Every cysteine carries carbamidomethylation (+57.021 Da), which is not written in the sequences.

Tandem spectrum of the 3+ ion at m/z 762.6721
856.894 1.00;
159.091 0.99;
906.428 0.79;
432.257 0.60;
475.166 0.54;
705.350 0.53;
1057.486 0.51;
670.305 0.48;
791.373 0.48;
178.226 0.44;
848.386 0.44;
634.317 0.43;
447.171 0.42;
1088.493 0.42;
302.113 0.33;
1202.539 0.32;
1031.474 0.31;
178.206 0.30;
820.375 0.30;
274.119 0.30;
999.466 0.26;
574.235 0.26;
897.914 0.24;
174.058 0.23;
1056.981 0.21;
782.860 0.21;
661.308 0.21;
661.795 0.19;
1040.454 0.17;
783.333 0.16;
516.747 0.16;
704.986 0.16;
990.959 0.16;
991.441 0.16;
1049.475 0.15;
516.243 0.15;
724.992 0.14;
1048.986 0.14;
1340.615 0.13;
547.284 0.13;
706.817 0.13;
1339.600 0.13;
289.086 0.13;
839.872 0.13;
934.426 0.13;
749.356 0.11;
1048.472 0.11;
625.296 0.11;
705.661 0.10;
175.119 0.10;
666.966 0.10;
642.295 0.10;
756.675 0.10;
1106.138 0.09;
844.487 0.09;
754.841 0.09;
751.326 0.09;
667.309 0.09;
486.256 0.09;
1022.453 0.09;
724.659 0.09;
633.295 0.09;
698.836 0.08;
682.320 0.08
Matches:
1. (+42.01)-MDWVMK(+114.04)HNGPNDASDGTVR: confident, 99%
Theoretical neutral mass: 2284.9953 Da; Intensity explained: 77%; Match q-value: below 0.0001; Source protein: Heterogeneous nuclear ribonucleoprotein H3 (HNRNPH3, P31942); Taxon: Homo sapiens; Order not shown by the fragments: G16-V18
Annotated peaks: 159.09 (imm W), 174.06 (b1), 175.12 (y1), 274.12 (int. DW-CO), 289.09 (b2), 302.11 (int. DW), 432.26 (y4), 447.17 (a3), 475.17 (b3), 516.24 (y10²⁺), 516.75 (y10²⁺+i), 547.28 (y5), 574.24 (b4), 634.32 (y6), 661.80 (y13-NH3²⁺), 670.31 (y13²⁺), 704.99 (y18³⁺), 705.35 (y7), 756.68 (parent-H2O³⁺), 782.86 (y14-NH3²⁺), 791.37 (y14²⁺), 820.38 (y8), 848.39 (y15-NH3²⁺), 856.89 (y15²⁺), 897.91 (y16-NH3²⁺), 906.43 (y16²⁺), 934.43 (y9), 990.96 (y17-NH3²⁺), 999.47 (y17²⁺), 1031.47 (y10), 1048.47 (y18-NH3²⁺), 1056.98 (y18²⁺), 1057.49 (y18²⁺+i), 1088.49 (y11), 1202.54 (y12), 1339.60 (y13), 1340.62 (y13+i)

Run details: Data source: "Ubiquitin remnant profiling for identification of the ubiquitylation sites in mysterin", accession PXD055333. The sample was taken from Homo sapiens. Conditions of this sample: strain: HEK293T; material: cells; extract: K-ε-GG ubiquitin remnant peptide enrichment. Proteins were proteolysed with trypsin. MS2 spectra: HCD, acquired on Orbitrap Fusion Lumos.